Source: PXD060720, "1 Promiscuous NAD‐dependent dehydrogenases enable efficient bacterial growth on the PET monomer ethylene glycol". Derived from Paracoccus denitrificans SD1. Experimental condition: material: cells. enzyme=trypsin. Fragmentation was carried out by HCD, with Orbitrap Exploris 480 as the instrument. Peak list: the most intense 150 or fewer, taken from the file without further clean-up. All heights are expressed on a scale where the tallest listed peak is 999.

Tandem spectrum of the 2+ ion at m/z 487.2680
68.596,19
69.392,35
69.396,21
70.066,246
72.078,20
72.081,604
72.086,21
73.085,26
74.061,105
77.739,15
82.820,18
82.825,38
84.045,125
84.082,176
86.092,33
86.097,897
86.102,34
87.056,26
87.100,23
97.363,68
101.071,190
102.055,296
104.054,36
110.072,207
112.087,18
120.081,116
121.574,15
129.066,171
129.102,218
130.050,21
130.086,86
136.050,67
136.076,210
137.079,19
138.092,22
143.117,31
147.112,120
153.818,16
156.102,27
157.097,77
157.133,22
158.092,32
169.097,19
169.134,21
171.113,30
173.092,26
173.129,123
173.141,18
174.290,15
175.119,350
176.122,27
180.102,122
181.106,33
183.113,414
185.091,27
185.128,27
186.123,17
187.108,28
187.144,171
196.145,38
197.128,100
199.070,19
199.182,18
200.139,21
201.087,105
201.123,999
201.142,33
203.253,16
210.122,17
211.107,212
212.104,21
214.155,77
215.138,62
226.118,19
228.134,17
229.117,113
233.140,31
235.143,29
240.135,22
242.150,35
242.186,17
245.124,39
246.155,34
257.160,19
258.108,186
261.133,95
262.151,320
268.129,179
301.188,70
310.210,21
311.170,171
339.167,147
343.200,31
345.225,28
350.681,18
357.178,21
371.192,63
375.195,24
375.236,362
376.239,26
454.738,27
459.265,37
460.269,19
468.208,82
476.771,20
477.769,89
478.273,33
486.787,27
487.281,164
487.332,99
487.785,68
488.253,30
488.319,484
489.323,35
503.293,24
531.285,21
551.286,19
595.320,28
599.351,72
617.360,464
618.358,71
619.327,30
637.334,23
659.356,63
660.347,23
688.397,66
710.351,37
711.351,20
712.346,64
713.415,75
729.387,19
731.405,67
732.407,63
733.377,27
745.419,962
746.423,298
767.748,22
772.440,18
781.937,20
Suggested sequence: EVGAELISR
P(correct): 99%
Modified residues: none; Molecular formula: C41H72N12O15; Precursor error: -2.6 ppm; Explained intensity: 57%; Bonds covered: 6 of 8; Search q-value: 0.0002; From protein: Transcriptional regulator, LysR family (Pden_4367, A1BA87); Residues: 42-50; Species: Paracoccus denitrificans; Stretches of unproven order: E1-V2, E5-L6
Peak assignments: imm. V = 72.081 | imm. V iso1 = 73.085 | imm. E-H2O = 84.045 | imm. L/I = 86.097 | imm. L/I iso1 = 87.100 | internal-GA-CO = 101.071 | a1 = 102.055 | imm. R-NH3 = 112.087 | internal-GA = 129.066 | internal-VG-CO = 129.102 | internal-VG = 157.097 | y1-NH3 = 158.092 | internal-AE-CO = 173.092 | y1 = 175.119 | y1 iso1 = 176.122 | internal-AE = 201.087 | a2 = 201.123 | b2-H2O = 211.107 | internal-VGA = 228.134 | b2 = 229.117 | y2-NH3 = 245.124 | internal-GAE = 258.108 | y2 = 262.151 | b3-H2O = 268.129 | b4-H2O = 339.167 | b4 = 357.178 | internal-GAEL = 371.192 | y3 = 375.236 | y3 iso1 = 376.239 | b5-H2O = 468.208 | y5-H2O = 599.351 | y5 = 617.360 | y5 iso1 = 618.358 | y6 = 688.397 | y7 = 745.419 | y7 iso1 = 746.423